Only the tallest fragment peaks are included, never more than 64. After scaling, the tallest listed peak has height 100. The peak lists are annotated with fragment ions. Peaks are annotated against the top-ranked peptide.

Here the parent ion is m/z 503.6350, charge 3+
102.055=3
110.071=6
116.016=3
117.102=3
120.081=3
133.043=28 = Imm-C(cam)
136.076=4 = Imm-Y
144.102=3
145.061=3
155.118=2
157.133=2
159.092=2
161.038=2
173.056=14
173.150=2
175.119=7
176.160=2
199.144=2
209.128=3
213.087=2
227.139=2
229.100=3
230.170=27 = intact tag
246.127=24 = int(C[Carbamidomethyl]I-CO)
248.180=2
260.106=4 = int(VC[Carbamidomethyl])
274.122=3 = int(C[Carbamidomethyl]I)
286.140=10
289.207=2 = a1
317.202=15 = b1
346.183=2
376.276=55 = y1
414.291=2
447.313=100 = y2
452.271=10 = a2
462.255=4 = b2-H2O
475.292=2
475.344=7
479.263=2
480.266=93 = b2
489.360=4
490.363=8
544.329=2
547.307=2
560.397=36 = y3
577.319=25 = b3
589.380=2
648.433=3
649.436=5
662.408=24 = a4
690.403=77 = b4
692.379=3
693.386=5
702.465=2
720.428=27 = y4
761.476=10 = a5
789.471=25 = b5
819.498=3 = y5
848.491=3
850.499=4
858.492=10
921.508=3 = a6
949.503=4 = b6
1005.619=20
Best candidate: [TMT6plex]-SYPLVC[Carbamidomethyl]IAK[TMT6plex]
Probability: 99%
Other possibilities: none found
PTMs: a TMT 6/10/11-plex tag on the N-terminus, carbamidomethylation on C6 and a TMT 6/10/11-plex tag on K9
Molecular formula: C64[13C]8H119N13[15N]2O17S
Calculated monoisotopic mass: 1507.8838 Da
Mass error: -0.4 ppm
Bonds covered: 8 of 8
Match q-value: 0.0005
Protein's organism: Homo sapiens

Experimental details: Sample species: Homo sapiens. Sample details: material: esophageal biopsy; multiplexed: Barrett's esophagus, paired adjacent normal and non-Barrett's control biopsies. Protein cleavage by trypsin. Run on Q Exactive HF-X. Charge deconvolution was applied to those fragments whose charge was readable.